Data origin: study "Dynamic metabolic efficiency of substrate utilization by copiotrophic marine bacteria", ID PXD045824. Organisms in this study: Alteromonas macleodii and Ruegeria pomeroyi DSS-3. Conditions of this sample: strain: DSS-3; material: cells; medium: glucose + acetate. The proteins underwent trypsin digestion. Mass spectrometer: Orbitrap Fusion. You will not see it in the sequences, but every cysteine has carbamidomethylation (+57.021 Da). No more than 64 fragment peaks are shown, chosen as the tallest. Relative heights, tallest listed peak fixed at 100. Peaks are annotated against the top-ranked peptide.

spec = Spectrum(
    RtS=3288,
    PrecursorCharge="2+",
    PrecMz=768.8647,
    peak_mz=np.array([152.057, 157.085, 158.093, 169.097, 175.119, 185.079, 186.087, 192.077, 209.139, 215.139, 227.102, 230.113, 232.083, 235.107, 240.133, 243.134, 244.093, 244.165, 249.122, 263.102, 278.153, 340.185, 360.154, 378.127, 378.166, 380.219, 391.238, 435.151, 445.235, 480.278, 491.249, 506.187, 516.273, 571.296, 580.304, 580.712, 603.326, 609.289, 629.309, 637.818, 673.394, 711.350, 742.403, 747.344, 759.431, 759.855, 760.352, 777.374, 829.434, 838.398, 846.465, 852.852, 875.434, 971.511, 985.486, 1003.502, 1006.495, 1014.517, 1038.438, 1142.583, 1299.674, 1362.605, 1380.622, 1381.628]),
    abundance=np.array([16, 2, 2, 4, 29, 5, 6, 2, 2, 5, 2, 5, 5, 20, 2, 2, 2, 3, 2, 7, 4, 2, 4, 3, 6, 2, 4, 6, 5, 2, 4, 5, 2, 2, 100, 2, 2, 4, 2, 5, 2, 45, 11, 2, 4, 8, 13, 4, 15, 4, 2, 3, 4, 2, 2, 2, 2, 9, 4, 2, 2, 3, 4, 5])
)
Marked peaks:
y_1-NH3 158.09
y_1 175.12
GQ internal 186.09
a_2 235.11
DGA internal 244.09
b_2 263.10
b_3 378.13
b_4 435.15
y_3-NH3 445.24
b_5 506.19
y_9^2 516.27
y_11-H2O^2 571.30
y_11^2 580.30
y_12-NH3^2 629.31
y_12^2 637.82
y_13^2 711.35
y_6-NH3 742.40
y_6 759.43
parent-H2O^2 759.86
parent-NH3^2 760.35
y_7-NH3 829.43
y_7 846.47
y_9-NH3 1014.52
y_11-NH3 1142.58
b_13 1362.61
Proposed peptide: DFDGAGQSPTVMRR
Posterior probability: 0.99
Competing matches: none found
Mods: none
Calculated mass: 1535.7151 Da
Explained intensity: 70%
Bonds covered: 8 of 13
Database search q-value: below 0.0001
Species: Ruegeria pomeroyi